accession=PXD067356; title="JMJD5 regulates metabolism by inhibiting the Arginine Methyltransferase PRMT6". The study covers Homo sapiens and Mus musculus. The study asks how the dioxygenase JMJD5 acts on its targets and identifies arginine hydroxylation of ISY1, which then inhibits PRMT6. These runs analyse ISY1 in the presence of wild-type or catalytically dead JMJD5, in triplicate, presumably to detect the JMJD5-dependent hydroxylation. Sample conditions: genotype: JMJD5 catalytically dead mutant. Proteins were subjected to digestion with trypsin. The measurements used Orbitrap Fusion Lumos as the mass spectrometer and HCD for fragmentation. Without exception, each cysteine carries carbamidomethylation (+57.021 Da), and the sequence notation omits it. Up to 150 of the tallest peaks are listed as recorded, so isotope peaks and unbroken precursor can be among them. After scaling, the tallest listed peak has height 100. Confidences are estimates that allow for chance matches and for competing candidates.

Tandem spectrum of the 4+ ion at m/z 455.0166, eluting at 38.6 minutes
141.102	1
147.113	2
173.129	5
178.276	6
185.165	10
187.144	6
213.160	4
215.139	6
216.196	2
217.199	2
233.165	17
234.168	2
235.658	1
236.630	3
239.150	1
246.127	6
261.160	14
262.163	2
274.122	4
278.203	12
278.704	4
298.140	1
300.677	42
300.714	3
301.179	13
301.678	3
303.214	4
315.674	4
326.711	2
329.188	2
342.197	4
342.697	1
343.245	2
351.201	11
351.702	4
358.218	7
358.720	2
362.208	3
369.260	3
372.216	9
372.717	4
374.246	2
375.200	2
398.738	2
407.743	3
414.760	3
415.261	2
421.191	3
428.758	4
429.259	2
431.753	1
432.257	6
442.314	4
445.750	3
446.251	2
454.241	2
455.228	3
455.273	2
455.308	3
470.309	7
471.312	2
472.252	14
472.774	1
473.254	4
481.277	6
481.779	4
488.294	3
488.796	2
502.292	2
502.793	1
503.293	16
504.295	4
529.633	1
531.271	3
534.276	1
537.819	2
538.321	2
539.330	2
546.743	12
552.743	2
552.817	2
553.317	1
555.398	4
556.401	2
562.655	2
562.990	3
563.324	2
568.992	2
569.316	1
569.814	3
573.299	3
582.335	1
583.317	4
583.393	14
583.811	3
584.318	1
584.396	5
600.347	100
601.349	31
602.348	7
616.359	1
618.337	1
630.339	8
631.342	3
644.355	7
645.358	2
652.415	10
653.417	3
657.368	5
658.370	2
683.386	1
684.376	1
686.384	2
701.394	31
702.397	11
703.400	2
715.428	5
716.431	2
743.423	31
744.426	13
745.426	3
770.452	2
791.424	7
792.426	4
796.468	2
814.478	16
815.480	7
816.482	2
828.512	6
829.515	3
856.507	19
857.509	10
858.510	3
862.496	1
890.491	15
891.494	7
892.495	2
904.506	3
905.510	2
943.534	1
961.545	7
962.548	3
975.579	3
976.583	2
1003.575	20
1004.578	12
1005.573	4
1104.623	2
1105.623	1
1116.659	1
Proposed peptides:
#1 IVRTLCLFLTPAERK (confidence 99%)
Mods: only the fixed ones
Mass error: -1.1 ppm
Share of listed intensity explained: 73%
Bond coverage: 13 of 14
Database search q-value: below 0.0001
Measured neutral mass: 1816.037 Da
Stretches of unproven order: I1-V2
What each peak is:
  147.11 y(1)
  303.21 y(2)
  432.26 y(3)
  503.29 y(4)
  600.35 y(5)
  300.68 y(5)++
  701.39 y(6)
  351.20 y(6)++
  814.48 y(7)
  407.74 y(7)++
  961.55 y(8)
  481.28 y(8)++
  537.82 y(9)++
  213.16 b(2)
  369.26 b(3)
  470.31 b(4)
  235.66 b(4)++
  583.39 b(5)
  743.42 b(6)
  372.22 b(6)++
  856.51 b(7)
  428.76 b(7)++
  1003.58 b(8)
  502.29 b(8)++
  1116.66 b(9)
  582.34 y(5)-H2O
  583.32 y(5)-NH3
  683.39 y(6)-H2O
  342.20 y(6)-H2O++
  796.47 y(7)-H2O
  398.74 y(7)-H2O++
  943.53 y(8)-H2O
  185.17 a(2)
  442.31 a(4)
  555.40 a(5)
  715.43 a(6)
  828.51 a(7)
  975.58 a(8)
  187.14 int TL-CO
  215.14 int TL
  233.17 int LF-CO
  246.13 int LC-CO
  261.16 int LF
  274.12 int LC
  298.14 int PAE
  362.21 int FLT
  374.25 int LFL
  421.19 int CLF
  454.24 int PAER
  531.27 int RTLC
  534.28 int LCLF
  234.17 int LF-CO 13C
  262.16 int LF 13C
  301.18 y(5)++ 13C
  301.68 y(5)++ 13C2
  342.70 y(6)-H2O++ 13C
  351.70 y(6)++ 13C
  372.72 b(6)++ 13C
  429.26 b(7)++ 13C
  471.31 b(4) 13C
  481.78 y(8)++ 13C
  502.79 b(8)++ 13C
  504.30 y(4) 13C
  538.32 y(9)++ 13C
  556.40 a(5) 13C
  584.32 y(5)-NH3 13C
  584.40 b(5) 13C
  601.35 y(5) 13C
  602.35 y(5) 13C2
  702.40 y(6) 13C
  703.40 y(6) 13C2
  716.43 a(6) 13C
  744.43 b(6) 13C
  745.43 b(6) 13C2
  815.48 y(7) 13C
  816.48 y(7) 13C2
  829.52 a(7) 13C
  857.51 b(7) 13C
  858.51 b(7) 13C2
  962.55 y(8) 13C
  976.58 a(8) 13C
  1004.58 b(8) 13C
  1005.57 b(8) 13C2